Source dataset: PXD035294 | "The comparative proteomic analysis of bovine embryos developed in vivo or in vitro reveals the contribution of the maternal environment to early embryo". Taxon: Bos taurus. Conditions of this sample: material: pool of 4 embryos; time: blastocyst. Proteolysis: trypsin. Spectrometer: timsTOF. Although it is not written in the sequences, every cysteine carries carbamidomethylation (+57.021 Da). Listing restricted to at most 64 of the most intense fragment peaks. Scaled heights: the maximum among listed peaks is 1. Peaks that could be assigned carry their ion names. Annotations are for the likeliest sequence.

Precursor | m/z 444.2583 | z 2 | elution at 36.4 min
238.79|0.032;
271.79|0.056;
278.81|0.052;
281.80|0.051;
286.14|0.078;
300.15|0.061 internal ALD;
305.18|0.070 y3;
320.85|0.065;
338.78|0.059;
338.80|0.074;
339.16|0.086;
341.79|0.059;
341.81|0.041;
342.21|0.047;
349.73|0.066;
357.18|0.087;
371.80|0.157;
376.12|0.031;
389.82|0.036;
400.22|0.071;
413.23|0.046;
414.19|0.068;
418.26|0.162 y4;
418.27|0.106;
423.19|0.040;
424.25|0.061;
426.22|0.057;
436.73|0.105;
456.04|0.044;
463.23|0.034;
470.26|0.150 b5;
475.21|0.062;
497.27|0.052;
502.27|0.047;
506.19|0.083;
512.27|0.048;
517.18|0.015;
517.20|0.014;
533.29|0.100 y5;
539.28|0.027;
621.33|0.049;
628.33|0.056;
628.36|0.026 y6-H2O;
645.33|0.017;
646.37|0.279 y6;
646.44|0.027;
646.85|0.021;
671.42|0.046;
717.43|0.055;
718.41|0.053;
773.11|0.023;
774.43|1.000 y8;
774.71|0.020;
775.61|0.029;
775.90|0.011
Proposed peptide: LGALDIASK (confidence 0.50); alternatively QLIDITGK (confidence 0.40)
The fragments do not clearly separate these candidates.